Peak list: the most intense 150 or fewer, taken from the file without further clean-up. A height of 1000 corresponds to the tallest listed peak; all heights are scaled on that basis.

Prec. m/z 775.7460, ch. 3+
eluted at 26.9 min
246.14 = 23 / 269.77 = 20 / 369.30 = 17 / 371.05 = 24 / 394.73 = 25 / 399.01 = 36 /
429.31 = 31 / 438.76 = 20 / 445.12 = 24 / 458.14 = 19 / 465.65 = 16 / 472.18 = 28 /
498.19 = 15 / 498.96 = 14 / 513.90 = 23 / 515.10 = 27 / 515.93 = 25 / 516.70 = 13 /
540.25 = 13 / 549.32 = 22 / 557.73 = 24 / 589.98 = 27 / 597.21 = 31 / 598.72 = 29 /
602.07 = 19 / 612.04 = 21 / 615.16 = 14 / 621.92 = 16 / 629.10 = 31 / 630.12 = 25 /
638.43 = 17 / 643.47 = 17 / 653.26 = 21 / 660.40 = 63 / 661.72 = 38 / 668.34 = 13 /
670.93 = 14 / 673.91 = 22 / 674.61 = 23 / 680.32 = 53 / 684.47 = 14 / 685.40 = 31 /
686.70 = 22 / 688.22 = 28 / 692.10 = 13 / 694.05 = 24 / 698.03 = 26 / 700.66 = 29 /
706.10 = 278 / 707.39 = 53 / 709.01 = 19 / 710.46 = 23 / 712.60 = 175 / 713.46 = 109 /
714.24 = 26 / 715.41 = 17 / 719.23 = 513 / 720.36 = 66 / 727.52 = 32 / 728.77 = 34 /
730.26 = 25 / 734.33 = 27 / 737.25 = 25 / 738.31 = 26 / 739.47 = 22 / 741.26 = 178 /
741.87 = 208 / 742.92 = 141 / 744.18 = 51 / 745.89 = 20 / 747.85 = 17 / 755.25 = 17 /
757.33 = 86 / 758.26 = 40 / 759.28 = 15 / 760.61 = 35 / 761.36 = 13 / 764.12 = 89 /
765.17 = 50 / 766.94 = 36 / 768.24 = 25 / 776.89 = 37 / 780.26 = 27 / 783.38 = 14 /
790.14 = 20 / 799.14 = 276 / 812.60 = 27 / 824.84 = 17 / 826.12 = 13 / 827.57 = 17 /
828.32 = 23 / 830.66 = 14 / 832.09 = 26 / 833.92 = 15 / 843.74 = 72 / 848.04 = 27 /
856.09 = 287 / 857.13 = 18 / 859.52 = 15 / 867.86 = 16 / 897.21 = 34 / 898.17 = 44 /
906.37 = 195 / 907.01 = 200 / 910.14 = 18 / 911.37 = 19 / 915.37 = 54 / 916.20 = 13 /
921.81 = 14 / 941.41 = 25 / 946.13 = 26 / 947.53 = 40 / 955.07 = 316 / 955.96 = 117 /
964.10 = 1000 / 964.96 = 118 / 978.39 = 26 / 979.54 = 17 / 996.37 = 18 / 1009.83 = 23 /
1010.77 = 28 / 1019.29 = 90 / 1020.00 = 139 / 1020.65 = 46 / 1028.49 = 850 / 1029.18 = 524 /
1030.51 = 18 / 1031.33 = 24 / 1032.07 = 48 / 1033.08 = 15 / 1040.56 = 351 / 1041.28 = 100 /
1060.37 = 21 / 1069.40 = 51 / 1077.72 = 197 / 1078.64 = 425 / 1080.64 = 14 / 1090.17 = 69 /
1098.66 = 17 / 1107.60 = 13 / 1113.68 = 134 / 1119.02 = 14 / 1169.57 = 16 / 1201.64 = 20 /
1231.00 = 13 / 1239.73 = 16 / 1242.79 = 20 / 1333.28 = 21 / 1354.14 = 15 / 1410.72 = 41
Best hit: VAVEDTNDAPAYHIQVIKDVK
Chance of being right: 99%
Modified residues: none; Formula: C103H165N27O34; Share of listed intensity explained: 46%; Bond coverage: 11 of 20; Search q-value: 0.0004; From protein: Phenylalanine--tRNA ligase beta subunit (pheT, A0A2T5IKM8); Residues: 214-234; Organism: Trichococcus patagoniensis; Order taken from the database: P10-D19
Fragment assignments:
  964.10 y17++
  1028.49 y18++
  719.23 y19+++
  1040.56 b19++
  955.07 y17-H2O++
  856.09 y15++
  706.10 y12++
  799.14 y14++
  741.87 y13++
  906.37 y16++
  1020.00 y18-NH3++ or y18-H2O++
  1113.68 y20++
  1090.17 b20++
  915.37 b9
  1410.72 y12
  246.14 y2
  916.20 b9 13C

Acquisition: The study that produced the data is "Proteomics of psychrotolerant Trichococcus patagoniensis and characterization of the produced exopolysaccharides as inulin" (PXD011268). This one is from Trichococcus patagoniensis. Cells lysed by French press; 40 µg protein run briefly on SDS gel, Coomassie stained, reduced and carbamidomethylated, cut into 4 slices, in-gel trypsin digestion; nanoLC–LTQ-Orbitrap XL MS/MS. Sample details: strain: DSM 18806T; material: cells; treatment: growth at 0 °C; extract: French press lysate, in-gel tryptic digest; fraction: gel slice b. The sample was digested using trypsin. These are CID spectra. The fragment scans are low resolution (about ±0.5 m/z).